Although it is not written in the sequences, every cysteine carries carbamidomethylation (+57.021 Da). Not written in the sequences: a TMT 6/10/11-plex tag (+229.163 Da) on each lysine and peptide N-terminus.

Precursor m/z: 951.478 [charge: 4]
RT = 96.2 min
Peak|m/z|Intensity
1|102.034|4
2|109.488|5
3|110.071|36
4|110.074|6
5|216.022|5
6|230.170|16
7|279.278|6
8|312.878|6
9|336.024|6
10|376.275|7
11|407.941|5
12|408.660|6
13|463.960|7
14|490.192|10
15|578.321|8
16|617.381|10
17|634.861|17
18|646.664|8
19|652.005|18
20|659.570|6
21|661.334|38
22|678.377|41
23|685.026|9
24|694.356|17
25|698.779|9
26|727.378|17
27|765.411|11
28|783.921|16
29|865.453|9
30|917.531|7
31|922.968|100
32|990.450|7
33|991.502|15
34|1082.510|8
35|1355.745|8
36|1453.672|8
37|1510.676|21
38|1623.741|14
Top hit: TERPVNSAALSPNYDHVVLGGGQEAMDVTTTSTR (probable)
Calculated monoisotopic mass: 3801.8795 Da
Explained intensity: 71%
Cleavages seen: 12 of 33
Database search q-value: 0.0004
Ions assigned: 110.071 Imm-H, 230.170 tag ion, 490.192 int PNYD, 578.321 b(9)(2+), 634.861 b(10)(2+), 661.334 b(16)(3+), 678.377 b(11)(2+), 694.356 b(17)(3+), 727.378 b(18)(3+), 765.411 y(7), 783.921 b(13)(2+), 865.453 b(14)(2+), 922.968 b(15)(2+), 991.502 b(16)(2+), 1082.510 y(10), 1355.745 b(11), 1510.676 y(15)

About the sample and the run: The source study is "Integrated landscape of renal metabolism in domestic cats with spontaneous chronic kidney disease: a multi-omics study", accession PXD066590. The biological material was derived from Felis catus. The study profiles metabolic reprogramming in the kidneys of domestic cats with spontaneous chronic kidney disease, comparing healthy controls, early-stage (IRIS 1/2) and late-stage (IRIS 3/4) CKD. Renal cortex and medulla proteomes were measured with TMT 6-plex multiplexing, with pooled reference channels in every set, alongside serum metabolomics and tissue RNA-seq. Sample details: material: kidney cortex. Digestion of the proteins employed trypsin. Instrument | Orbitrap Fusion Lumos.